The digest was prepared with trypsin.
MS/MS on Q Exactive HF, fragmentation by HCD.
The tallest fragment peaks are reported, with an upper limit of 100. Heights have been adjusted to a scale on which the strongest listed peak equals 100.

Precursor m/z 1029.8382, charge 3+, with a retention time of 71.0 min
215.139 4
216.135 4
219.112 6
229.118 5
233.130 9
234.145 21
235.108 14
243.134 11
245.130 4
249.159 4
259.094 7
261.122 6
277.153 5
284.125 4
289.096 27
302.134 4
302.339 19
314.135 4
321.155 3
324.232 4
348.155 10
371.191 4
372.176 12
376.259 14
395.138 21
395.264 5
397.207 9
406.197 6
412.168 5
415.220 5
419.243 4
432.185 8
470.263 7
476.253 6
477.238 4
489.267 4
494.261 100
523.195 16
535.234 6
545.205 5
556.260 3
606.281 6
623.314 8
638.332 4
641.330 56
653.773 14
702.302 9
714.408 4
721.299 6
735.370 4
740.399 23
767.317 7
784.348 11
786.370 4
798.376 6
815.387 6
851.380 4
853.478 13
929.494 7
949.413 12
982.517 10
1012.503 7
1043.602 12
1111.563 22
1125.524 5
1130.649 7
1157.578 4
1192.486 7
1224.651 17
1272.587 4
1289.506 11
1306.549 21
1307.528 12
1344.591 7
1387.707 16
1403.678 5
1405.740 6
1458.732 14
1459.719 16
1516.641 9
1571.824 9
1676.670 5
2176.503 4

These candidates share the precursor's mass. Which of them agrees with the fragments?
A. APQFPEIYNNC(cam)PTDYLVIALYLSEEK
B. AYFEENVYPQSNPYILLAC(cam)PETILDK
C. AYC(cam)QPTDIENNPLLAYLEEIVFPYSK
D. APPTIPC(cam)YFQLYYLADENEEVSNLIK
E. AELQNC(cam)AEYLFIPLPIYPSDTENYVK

Result: C, AYC(cam)QPTDIENNPLLAYLEEIVFPYSK. Matched b and y ions per candidate: 0 for A, 2 for B, 19 for C, 0 for D and 0 for E.

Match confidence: secure
Annotated peaks:
ion	m/z
IE-CO internal	215.139
y2-H2O	216.135
DI internal	229.118
PY-CO internal	233.130
y2	234.145
b2	235.108
IE internal	243.134
FP internal	245.130
YL-CO internal	249.159
EE internal	259.094
PY internal	261.122
YL internal	277.153
C(cam)Q internal	289.096
PTD internal	314.135
PYS internal	348.155
LEE internal	372.176
b3	395.138
PLLA internal	395.264
y3	397.207
YLE internal	406.197
y4-H2O	476.253
y4-NH3	477.238
EIVF internal	489.267
y4	494.261
b4	523.195
PTDIE internal	556.260
y5-H2O	623.314
y5	641.330
b6	721.299
y6	740.399
y7	853.478
b8	949.413
y8	982.517
y9	1111.563
b10	1192.486
y10	1224.651
b11-NH3	1289.506
b11	1306.549
y11	1387.707
y12	1458.732
y13	1571.824